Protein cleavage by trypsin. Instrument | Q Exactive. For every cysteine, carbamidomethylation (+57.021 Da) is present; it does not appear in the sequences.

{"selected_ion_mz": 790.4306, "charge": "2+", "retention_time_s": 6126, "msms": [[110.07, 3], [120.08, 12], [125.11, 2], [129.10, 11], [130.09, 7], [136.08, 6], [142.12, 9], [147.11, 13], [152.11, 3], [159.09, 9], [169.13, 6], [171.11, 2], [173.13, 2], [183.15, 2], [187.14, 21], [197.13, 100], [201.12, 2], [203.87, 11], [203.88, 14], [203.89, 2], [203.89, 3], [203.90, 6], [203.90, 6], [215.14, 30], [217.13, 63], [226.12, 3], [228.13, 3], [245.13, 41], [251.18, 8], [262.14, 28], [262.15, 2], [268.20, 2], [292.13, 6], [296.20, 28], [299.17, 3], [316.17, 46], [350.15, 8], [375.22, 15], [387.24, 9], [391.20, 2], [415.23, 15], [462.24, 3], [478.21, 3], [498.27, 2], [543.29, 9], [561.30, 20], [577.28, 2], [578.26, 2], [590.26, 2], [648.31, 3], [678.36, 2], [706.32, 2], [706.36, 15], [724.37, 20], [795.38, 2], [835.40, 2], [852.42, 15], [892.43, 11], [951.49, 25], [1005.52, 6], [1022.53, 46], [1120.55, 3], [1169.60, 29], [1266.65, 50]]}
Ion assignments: y(1) (147.11); y(2) (262.14); y(3) (375.22); y(4) (561.30); y(5) (724.37); y(6) (852.42); y(7) (951.49); y(8) (1022.53); y(9) (1169.60); y(10) (1266.65); b(2) (215.14); y(1)-H2O (129.10); y(1)-NH3 (130.09); y(4)-H2O (543.29); y(5)-H2O (706.36); y(6)-NH3 (835.40); b(2)-H2O (197.13); b(3)-H2O (296.20); a(2) (187.14); internal-AV (171.11); internal-TV-CO (173.13); internal-TV (201.12); internal-PF-CO (217.13); internal-VQ (228.13); internal-PF (245.13); internal-QY (292.13); internal-AVQ (299.17); internal-PFA (316.17); internal-YW (350.15); internal-VQY (391.20); internal-VPFA (415.23); internal-AVQY (462.24); internal-QYW (478.21); internal-VQYW (577.28); internal-YWID (578.26); Imm-F (120.08); Imm-Y (136.08); Imm-W (159.09)
Plausible peptides:
* LTVPFAVQYWIDK | secure
PTMs: none
Elemental formula: C78H114N16O19
Monoisotopic mass: 1578.8446 Da
Precursor mass error: +1.3 ppm
Explained intensity: 85%
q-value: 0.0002
Observed mass: 1578.847 Da
Stretches of unproven order: L1-T2